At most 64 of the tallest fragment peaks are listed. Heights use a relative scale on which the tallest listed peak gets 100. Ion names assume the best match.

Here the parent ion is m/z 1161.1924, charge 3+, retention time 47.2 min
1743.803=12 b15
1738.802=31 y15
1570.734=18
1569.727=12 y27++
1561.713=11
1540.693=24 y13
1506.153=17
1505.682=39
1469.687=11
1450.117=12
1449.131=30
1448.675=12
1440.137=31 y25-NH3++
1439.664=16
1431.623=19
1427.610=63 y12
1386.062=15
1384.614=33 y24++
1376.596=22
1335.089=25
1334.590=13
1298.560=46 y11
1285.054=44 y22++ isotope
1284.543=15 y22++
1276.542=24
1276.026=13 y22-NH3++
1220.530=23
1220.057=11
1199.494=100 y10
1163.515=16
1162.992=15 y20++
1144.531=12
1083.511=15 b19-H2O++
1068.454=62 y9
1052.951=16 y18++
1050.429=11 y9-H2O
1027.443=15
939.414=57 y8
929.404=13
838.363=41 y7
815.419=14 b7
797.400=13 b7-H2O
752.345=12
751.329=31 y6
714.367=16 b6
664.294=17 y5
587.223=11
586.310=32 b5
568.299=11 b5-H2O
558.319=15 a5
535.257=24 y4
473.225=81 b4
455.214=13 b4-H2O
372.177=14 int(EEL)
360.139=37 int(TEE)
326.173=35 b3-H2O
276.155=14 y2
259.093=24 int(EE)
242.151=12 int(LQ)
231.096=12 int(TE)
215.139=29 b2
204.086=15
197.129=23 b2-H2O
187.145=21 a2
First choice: LTEELQTVENGYHDNPTLEVMETSSEMQEK (confidence 99%)
Mods: none | Molecular formula: C145H229N37O58S2 | Theoretical neutral mass: 3480.5549 Da | Intensity explained: 73% | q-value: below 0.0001 | Taxon: Homo sapiens

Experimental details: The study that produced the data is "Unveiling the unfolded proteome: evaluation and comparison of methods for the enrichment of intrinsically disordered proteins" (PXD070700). Sampled organism(s): Homo sapiens. Recorded for this sample: strain: MDA-MB-231; material: cells; health: breast adenocarcinoma; medium: DMEM with 10% fetal bovine serum. Proteins were digested with trypsin. The instrument in this experiment was Orbitrap Exploris 240; ions were fragmented by HCD.